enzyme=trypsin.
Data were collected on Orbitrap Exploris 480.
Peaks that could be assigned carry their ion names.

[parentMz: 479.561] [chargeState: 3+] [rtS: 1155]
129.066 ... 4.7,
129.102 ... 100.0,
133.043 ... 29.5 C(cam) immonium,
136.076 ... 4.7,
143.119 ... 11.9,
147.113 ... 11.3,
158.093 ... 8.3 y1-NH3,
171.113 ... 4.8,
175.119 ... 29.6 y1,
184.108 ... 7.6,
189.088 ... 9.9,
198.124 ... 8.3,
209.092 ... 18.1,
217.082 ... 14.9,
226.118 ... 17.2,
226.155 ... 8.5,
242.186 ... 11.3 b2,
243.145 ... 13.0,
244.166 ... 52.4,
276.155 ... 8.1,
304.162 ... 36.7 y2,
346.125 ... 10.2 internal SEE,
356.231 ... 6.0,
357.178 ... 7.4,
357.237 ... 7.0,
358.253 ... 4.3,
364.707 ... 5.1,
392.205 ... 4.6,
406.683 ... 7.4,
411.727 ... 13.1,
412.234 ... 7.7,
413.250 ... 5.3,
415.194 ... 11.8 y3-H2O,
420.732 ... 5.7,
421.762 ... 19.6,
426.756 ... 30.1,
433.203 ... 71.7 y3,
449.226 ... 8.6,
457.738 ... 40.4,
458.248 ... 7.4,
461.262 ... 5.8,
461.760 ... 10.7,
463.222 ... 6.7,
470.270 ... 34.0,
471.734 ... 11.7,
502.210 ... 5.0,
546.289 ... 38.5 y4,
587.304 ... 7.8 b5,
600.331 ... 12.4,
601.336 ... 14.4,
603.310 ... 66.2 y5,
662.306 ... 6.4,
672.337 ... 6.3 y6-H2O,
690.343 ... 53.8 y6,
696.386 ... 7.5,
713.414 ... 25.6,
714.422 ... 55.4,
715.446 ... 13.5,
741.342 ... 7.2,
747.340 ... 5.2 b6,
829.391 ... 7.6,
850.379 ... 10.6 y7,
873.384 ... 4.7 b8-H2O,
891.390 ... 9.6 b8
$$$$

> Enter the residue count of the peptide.
The peptide is 12 residues long.

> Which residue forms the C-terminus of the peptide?
Arginine, symbol R.

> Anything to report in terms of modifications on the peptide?
Yes. Reportable: carbamidomethylation on C6.

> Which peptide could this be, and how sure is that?
#1 LKSEEC(cam)SGLEER, probability 0.98

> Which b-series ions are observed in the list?
b2, b5, b6 and b8.

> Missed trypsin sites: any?
Yes, 1: after K2.

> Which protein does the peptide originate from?
B30.2/SPRY domain-containing protein (si:ch211-14a17.10, A0A8P4GA14), residues 440 to 451.